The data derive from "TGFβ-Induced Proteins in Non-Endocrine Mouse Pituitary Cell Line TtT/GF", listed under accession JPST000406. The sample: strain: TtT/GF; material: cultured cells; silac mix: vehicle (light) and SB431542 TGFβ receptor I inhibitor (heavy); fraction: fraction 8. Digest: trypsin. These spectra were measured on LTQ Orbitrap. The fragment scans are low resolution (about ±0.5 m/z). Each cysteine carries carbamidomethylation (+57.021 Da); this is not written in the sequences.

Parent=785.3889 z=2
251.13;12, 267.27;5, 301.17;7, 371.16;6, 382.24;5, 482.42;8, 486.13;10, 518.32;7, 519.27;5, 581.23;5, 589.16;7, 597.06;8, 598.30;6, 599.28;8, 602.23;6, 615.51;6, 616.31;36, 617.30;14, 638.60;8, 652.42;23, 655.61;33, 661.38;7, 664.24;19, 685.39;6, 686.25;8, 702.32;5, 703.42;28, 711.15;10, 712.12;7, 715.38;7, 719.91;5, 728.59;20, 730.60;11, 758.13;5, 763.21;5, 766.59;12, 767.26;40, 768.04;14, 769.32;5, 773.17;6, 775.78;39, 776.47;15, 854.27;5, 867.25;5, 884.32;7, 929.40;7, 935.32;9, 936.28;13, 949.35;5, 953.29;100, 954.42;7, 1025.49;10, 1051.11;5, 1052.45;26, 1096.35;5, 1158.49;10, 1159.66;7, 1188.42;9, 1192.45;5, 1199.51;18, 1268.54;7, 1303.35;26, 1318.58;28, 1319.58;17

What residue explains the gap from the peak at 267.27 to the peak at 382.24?
Subtraction gives 114.97, which matches the residue mass of aspartate (D) (115.03).

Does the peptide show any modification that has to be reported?
Yes, the peptide has a heavy SILAC label on K13.

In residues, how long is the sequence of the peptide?
13 amino acid residues.

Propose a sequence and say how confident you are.
IEQFVYSSPHDNK[Label:13C(6)], probability 99%

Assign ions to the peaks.
267.27 y2, 382.24 y3, 616.31 y5, 703.42 y6, 953.29 y8, 1052.45 y9, 1199.51 y10, 664.24 y11++, 371.16 b3, 518.32 b4, 867.25 b7, 1188.42 b10, 1303.35 b11, 652.42 b11++, 685.39 y6-H2O, 686.25 y6-NH3, 935.32 y8-H2O, 655.61 y11-H2O++, 763.21 b6-NH3, 589.16 a5, 599.28 b5-H2O or y5-NH3, 936.28 b8-H2O or y8-NH3, 776.47 precursor-H2O++

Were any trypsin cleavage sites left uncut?
It has none.

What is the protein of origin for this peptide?
Serine--tRNA ligase, cytoplasmic (Sars1, P26638), residues 324 to 336.